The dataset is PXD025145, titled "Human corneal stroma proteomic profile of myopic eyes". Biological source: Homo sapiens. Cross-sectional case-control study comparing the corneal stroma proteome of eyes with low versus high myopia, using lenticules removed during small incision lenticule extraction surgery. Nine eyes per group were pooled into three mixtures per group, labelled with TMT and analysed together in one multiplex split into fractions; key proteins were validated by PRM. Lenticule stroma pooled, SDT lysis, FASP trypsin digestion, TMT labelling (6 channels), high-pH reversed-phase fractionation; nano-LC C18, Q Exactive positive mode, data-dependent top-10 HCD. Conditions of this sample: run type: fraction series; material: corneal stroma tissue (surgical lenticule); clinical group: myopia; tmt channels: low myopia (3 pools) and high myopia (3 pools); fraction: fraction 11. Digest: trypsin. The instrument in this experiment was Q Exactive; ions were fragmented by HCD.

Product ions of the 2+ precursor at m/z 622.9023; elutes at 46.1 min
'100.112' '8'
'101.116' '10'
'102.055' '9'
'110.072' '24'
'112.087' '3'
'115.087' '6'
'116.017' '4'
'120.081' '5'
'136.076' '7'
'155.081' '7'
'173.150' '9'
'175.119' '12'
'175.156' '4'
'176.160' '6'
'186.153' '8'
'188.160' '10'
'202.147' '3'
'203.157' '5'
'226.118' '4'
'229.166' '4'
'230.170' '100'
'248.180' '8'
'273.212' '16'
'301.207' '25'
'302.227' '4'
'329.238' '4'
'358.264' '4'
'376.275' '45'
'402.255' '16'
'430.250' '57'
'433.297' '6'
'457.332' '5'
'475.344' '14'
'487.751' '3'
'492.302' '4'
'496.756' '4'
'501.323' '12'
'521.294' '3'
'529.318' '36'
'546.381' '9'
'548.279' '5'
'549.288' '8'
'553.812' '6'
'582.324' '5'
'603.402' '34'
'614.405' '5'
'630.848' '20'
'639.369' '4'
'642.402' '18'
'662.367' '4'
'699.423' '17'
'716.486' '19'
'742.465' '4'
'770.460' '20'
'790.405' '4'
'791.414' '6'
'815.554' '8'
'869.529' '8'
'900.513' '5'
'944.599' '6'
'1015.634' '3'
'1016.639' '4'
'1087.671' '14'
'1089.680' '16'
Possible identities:
1) [TMT6plex]-AQ[Deamidated]VLGAVK[TMT6plex] - 99%
Formula: C51[13C]8H103N11[15N]2O15
Calculated mass: 1243.7906 Da
Explained intensity: 62%
Backbone bonds with an ion: 7 of 7
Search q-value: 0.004
From protein: Collagen alpha-3(VI) chain (COL6A3, P12111)
Observed mass: 1243.790 Da
Stretches of unproven order: none
Annotated peaks:
230.170,whole tag
273.212,a1
301.207,b1
358.264,y1-H2O
376.275,y1
402.255,a2
430.250,b2
457.332,y2-H2O
475.344,y2
501.323,a3
529.318,b3
546.381,y3
603.402,y4
614.405,a4
642.402,b4
699.423,b5
716.486,y5
742.465,a6
770.460,b6
815.554,y6
869.529,b7
944.599,y7